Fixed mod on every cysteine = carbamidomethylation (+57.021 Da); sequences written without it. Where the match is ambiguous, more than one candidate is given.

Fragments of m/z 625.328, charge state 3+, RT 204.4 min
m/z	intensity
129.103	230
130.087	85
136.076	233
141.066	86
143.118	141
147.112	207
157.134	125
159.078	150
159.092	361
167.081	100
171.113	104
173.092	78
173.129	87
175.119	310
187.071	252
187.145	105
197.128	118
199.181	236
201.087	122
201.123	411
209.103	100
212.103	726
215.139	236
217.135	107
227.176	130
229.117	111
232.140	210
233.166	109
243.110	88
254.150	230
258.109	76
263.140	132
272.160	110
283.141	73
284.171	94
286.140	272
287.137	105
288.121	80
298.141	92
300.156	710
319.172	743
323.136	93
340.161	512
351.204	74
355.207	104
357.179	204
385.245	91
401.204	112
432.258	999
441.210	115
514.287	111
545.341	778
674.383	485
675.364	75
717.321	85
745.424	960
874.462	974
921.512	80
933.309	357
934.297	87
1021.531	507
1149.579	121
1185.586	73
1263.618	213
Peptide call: ADIITPNQFEAELLSGR
Reliability: near certain, 99%
PTMs: none
Elemental formula: C82H132N22O28
Monoisotopic mass: 1872.9581 Da
Explained intensity: 69%
Backbone bonds with an ion: 13 of 16
Protein: Pyridoxal kinase (PDXK, O00764)
Position in protein: 144-160
Fragment ions: 175.12 [y1 +R], 232.14 [y2 +G], 319.17 [y3 +S], 432.26 [y4 +L], 545.34 [y5 +L], 674.38 [y6 +E], 745.42 [y7 +A], 874.46 [y8 +E], 1021.53 [y9 +F], 1149.58 [y10 +Q], 187.07 [b2 +AD], 300.16 [b3 +I], 514.29 [b5 +IT], 159.08 [a2], 272.16 [a3], 173.09 [internal EA-CO], 173.13 [internal LS-CO], 187.15 [internal IT-CO], 197.13 [internal IT-H2O], 199.18 [internal II-CO], 201.09 [internal EA], 201.12 [internal LS], 212.10 [internal PN], 215.14 [internal IT], 227.18 [internal II], 229.12 [internal DI], 243.11 [internal NQ], 340.16 [internal PNQ], 441.21 [internal TPNQ]

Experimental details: In terms of species, the sample is from Homo sapiens. Sample conditions: material: colon mucosa biopsy (sigmoid); clinical group: ulcerative colitis (non-inflamed tissue); method: nanoLC C18, Q Exactive Plus, positive DDA, label-free. Peptide fragmentation: HCD.